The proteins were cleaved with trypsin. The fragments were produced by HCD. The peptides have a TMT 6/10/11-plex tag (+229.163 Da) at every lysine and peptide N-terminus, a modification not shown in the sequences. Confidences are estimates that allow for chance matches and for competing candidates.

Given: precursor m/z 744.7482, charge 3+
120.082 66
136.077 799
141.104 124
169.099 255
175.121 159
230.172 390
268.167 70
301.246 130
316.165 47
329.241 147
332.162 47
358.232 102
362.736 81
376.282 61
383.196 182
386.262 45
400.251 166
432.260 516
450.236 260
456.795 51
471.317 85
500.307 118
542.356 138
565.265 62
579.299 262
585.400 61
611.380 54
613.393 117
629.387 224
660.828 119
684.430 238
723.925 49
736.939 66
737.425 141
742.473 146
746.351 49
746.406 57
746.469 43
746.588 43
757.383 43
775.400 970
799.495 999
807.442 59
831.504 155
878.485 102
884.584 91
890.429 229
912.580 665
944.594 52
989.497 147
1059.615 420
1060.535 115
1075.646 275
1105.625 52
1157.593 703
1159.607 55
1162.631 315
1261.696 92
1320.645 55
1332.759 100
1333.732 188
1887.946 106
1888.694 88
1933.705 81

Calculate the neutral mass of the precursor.
Evaluating 3 × (m/z − 1.00728) gives 2231.223 Da.

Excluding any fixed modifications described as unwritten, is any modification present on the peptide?
None.

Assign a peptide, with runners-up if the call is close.
QIASLGIYPAVDPLDSTSR
Confidence: near certain, 99%

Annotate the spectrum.
175.121 = y1, 450.236 = y4, 565.265 = y5, 775.400 = y7, 890.429 = y8, 989.497 = y9, 1060.535 = y10, 1157.593 = y11, 579.299 = y11²⁺, 1320.645 = y12, 660.828 = y12²⁺, 358.232 = b1, 471.317 = b2, 542.356 = b3, 629.387 = b4, 742.473 = b5, 799.495 = b6, 912.580 = b7, 1075.646 = b8, 611.380 = b4-H2O, 884.584 = a7, 141.104 = int PA-CO, 169.099 = int PA, 268.167 = int PAV, 332.162 = int YPA, 383.196 = int PAVD, 136.077 = imm. Y, 230.172 = whole tag